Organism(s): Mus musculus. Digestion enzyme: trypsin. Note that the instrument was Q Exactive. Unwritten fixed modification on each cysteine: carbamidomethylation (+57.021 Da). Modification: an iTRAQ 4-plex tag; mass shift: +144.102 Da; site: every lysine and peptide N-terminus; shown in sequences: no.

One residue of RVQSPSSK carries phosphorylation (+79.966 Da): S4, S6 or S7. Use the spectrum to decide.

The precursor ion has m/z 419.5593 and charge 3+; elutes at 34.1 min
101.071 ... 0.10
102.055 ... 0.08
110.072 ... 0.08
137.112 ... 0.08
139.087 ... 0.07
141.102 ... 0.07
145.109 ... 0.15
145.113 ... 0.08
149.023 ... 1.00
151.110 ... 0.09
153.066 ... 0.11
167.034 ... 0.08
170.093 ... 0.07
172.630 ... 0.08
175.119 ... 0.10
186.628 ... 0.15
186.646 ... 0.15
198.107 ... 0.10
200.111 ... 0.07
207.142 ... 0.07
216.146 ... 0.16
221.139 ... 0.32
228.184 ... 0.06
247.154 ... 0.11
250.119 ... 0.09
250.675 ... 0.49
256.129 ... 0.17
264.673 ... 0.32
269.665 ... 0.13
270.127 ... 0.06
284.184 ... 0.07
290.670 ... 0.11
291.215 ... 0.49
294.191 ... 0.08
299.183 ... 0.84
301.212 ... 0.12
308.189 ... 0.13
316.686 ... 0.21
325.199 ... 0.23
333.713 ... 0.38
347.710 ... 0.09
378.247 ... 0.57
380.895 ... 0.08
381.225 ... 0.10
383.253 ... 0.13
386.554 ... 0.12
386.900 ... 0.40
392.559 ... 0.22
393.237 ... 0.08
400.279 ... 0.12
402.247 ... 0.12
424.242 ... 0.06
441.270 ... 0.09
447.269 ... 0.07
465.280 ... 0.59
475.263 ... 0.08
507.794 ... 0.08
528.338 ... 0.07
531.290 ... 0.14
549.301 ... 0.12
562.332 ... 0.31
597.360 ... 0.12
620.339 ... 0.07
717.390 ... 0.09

The answer is S4, corresponding to RVQS[Phospho]PSSK. Fits S4, not S6: y3 at 465.280 and y4 at 562.332. S4 accounts for y2 at 378.247, y3 at 465.280 and y4 at 562.332, which S7 cannot do.

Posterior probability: 99%
Peak annotations: 291.215 = y1, 378.247 = y2, 465.280 = y3, 562.332 = y4, 301.212 = b1, 151.110 = b1²⁺, 400.279 = b2, 528.338 = b3, 264.673 = b3²⁺, 447.269 = y3-H2O, 383.253 = b2-NH3, 597.360 = b4-H3PO4, 299.183 = b4-H3PO4²⁺, 347.710 = b5-H3PO4²⁺, 386.900 = precursor-H3PO4³⁺, 101.071 = Imm-Q, 145.109 = intact tag